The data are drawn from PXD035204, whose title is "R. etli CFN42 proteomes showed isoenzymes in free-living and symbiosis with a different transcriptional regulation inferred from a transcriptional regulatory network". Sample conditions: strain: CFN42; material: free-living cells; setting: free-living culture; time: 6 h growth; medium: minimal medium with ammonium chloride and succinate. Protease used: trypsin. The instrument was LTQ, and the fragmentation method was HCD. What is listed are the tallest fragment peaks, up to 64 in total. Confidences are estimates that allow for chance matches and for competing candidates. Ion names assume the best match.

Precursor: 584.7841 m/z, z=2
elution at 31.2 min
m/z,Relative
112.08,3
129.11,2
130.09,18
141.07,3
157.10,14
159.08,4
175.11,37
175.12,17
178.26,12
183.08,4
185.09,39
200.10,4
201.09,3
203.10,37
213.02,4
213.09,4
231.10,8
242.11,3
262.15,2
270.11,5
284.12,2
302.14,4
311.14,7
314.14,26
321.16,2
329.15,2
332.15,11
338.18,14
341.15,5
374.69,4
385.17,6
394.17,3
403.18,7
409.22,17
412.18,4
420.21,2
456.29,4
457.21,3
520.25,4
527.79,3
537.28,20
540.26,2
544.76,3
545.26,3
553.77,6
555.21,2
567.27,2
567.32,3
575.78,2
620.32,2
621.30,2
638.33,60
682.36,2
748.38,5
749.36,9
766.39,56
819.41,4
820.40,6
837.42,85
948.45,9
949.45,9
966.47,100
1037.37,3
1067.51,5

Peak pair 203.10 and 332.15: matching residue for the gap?
The spacing comes out at 129.05. That corresponds to glutamate (E), residue mass 129.04.

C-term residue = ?
Arginine (R)

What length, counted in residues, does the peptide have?
Its length is 10 residues.

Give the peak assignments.
- y1, 175.12
- y2, 338.18
- y3, 409.22
- y4, 537.28
- y5, 638.33
- y6, 766.39
- y7, 837.42
- y8, 966.47
- y9, 1067.51
- b2, 203.10
- b3, 332.15
- b4, 403.18
- y2-NH3, 321.16
- y4-NH3, 520.25
- y5-H2O, 620.32
- y5-NH3, 621.30
- y6-H2O, 748.38
- y6-NH3, 749.36
- y6-H2O²⁺, 374.69
- y7-H2O, 819.41
- y7-NH3, 820.40
- y8-H2O, 948.45
- b2-H2O, 185.09
- b3-H2O, 314.14
- b4-H2O, 385.17
- a2, 175.11
- precursor-H2O²⁺, 575.78
- int EA-H2O, 183.08
- int AQ, 200.10
- int EA, 201.09
- int TE-H2O, 213.09
- int TE, 231.10
- int TEA-H2O, 284.12
- int TEA, 302.14
- int EAQ-H2O, 311.14
- int EAQ, 329.15
- y8-H2O M+1, 949.45

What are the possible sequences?
TTEAQTQAYR, probability 99%